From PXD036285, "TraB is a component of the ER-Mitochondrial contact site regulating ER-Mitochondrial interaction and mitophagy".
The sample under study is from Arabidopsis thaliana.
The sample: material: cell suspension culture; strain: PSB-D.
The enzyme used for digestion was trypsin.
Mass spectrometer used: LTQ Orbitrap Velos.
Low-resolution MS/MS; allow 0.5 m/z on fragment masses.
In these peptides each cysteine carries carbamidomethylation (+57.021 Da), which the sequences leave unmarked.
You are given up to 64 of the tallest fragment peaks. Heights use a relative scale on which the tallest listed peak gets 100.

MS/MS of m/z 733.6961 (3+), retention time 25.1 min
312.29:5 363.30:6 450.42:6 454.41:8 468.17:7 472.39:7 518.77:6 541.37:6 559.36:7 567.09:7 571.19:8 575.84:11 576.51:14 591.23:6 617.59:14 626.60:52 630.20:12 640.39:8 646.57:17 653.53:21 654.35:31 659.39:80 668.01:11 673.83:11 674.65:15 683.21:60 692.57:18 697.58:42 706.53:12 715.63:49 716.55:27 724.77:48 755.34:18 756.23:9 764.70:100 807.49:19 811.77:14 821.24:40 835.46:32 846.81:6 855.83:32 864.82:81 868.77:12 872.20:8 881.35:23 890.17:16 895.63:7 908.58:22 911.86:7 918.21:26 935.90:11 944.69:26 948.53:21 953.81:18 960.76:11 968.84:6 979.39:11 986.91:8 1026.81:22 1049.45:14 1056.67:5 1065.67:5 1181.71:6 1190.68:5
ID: [-17.0265]-QISCSLYLTNKTDNNVAFK
How sure: 99%
PTMs: cyclisation to pyroglutamate on the N-terminus
Chemical formula: C96H151N25O32S
Calculated monoisotopic mass: 2198.0678 Da
Precursor mass error: -0.6 ppm
Intensity explained: 59%
Bond coverage: 16 of 18
Measured neutral mass: 2198.066 Da
Fragment assignments: 692.57: y6; 807.49: y7; 908.58: y8; 518.77: y9^2; 575.84: y10^2; 626.60: y11^2; 683.21: y12^2; 764.70: y13^2; 821.24: y14^2; 864.82: y15^2; 630.20: y16^3; 659.39: y17^3; 312.29: b3; 472.39: b4; 559.36: b5; 835.46: b7; 948.53: b8; 1049.45: b9; 646.57: b11^2; 811.77: b14^2; 868.77: b15^2; 918.21: b16^2; 953.81: b17^2; 617.59: y11-H2O^2; 541.37: b5-H2O; 654.35: b6-H2O; 944.69: y16^2 or b17-H2O^2